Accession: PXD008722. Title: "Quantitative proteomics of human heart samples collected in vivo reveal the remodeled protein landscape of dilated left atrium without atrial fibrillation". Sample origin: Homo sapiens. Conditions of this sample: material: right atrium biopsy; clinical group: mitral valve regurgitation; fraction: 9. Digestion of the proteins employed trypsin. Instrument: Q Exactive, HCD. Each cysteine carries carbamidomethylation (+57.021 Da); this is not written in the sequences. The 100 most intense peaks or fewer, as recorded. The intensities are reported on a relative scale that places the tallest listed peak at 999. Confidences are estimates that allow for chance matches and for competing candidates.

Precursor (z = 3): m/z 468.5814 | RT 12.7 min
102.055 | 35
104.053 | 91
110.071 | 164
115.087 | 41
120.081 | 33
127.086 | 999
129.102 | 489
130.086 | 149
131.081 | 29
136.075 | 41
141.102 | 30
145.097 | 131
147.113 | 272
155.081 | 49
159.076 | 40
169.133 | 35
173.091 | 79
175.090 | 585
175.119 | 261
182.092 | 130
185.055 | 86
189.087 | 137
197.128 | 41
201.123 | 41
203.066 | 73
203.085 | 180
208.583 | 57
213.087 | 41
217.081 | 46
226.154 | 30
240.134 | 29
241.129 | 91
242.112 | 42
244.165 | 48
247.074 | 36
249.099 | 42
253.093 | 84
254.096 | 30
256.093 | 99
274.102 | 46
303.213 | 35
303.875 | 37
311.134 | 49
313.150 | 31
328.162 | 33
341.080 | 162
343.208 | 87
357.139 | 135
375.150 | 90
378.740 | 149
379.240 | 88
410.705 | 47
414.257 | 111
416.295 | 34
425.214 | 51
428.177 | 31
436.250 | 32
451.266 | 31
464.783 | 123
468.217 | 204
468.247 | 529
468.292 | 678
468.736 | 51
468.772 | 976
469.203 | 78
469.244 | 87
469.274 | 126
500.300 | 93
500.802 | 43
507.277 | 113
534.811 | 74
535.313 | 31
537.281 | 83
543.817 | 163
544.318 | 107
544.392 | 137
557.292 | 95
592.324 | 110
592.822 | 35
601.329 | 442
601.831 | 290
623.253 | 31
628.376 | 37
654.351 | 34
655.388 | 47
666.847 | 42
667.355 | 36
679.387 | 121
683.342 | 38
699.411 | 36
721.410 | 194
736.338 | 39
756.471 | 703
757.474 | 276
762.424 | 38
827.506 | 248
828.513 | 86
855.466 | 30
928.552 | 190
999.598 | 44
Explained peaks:
147.11	y1 +K
303.21	y2 +R
416.30	y3 +I
544.39	y4 +K
756.47	y6 +PD
378.74	y6++
827.51	y7 +A
414.26	y7++
928.55	y8 +T
464.78	y8++
999.60	y9 +A
500.30	y9++
543.82	y10++ +S
601.33	y11++ +D
666.85	y12++ +M
203.09	b2 +AM
129.10	y1-H2O
130.09	y1-NH3
534.81	y10-H2O++
592.32	y11-H2O++
175.09	a2
131.08	internal SA-CO
145.10	internal AT-CO
155.08	internal AT-H2O
159.08	internal SA
173.09	internal AT
185.06	internal DS-H2O
203.07	internal DS
213.09	internal PD
247.07	internal MD
256.09	internal DSA-H2O
274.10	internal DSA
375.15	internal DSAT
104.05	immonium M
379.24	y6++ 13C
500.80	y9++ 13C
535.31	y10-H2O++ 13C
544.32	y10++ 13C
592.82	y11-H2O++ 13C
601.83	y11++ 13C
757.47	y6 13C
828.51	y7 13C
Call: AMDSATAPDKIRK, probability 0.99
Formula: C58H102N18O20S; Theoretical neutral mass: 1402.7238 Da; Precursor mass error: -1.1 ppm; Intensity explained: 47%; Bonds covered: 11 of 12; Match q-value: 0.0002; Protein: Lysophosphatidic acid phosphatase type 6 (ACP6, Q9NPH0); Residues: 315-327; Species: Homo sapiens; Precursor neutral mass: 1402.722 Da; Order not shown by the fragments: P8-D9